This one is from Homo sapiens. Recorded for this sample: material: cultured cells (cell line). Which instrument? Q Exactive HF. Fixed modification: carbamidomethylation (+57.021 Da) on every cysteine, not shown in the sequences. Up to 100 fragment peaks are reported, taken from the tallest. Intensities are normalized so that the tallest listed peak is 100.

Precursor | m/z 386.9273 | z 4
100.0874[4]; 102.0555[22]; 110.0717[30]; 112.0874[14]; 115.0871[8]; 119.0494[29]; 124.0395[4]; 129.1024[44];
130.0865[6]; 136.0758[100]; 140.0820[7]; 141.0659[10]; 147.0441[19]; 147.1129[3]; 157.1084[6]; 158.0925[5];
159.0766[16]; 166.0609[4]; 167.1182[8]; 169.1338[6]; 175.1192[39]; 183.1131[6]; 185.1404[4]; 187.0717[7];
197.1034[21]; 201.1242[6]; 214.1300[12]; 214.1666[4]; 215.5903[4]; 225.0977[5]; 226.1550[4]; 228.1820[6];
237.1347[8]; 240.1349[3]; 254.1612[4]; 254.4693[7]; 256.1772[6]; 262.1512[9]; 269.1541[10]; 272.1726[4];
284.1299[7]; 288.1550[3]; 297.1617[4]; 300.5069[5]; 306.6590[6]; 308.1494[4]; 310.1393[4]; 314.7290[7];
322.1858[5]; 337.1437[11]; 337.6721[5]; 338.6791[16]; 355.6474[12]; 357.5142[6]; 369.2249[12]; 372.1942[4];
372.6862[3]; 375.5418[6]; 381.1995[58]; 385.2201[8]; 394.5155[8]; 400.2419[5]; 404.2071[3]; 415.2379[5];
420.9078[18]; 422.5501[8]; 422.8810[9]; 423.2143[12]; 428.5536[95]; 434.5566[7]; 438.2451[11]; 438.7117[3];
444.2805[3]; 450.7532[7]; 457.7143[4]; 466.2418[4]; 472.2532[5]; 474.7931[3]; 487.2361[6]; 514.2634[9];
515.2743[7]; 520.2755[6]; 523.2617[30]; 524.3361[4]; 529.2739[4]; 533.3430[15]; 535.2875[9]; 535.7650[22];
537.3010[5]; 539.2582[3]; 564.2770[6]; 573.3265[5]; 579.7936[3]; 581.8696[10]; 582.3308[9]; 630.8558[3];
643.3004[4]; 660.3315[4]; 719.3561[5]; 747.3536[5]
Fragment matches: {"y1": 175.1192, "y1-H2O": 157.1084, "y1-NH3": 158.0925, "y3-H3PO4": 400.2419, "y4-H3PO4": 537.3010, "y4-H3PO4(2+)": 269.1541, "y5-H3PO4(2+)": 337.6721, "y6-H3PO4(2+)": 381.1995, "y7-H3PO4(2+)": 438.7117, "y8-H3PO4(2+)": 487.2361, "y9-H3PO4(2+)": 535.7650, "internal-PPD": 310.1393, "internal-RPPD": 466.2418, "immonium H": 110.0717, "immonium R-NH3": 112.0874, "immonium Y": 136.0758}
Top candidate: YGRPPDSHHS[Phospho]RR - probable; or YGRPPDS[Phospho]HHSRR - outside chance
Localization is not certain.
Modified residues: phosphorylation on S10
Chemical formula: C61H94N25O21P
Precursor error: +0.5 ppm
Explained intensity: 29%
From protein: Serine/arginine-rich splicing factor 2 (SRSF2, Q01130)
Protein's organism: Homo sapiens
Observed mass: 1543.680 Da
Order not fixed by the main ion series: Y1-R11